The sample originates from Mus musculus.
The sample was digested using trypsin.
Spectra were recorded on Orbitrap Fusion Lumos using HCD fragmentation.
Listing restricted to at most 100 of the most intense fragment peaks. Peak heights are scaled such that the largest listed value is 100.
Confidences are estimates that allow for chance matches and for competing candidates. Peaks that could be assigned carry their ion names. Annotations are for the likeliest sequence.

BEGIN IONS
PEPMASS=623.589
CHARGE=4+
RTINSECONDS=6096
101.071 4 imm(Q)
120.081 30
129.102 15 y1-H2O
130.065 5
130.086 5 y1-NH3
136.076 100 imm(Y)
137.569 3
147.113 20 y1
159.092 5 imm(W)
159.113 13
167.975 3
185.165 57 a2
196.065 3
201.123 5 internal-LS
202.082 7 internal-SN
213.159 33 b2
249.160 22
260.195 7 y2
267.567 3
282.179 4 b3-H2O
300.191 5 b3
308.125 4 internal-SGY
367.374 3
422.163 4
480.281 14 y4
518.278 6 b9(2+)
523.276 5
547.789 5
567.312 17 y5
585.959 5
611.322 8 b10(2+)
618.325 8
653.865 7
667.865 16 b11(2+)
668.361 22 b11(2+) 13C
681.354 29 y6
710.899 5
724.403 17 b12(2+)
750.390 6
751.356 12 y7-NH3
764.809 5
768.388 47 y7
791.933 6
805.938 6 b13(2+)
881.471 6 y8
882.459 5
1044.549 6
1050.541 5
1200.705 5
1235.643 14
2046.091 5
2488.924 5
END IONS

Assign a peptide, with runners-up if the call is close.
IVSVDKQHQWLLYLSNSGYLK
Posterior probability: 99%

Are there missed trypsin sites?
The sequence shows 1: after K6.

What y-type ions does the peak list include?
y1, y2, y4, y5, y6, y7 and y8.

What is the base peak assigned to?
The ion at m/z 136.076 is imm(Y), corresponding to the immonium ion of tyrosine.

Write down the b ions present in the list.
b2, b3, b9, b10, b11, b12 and b13.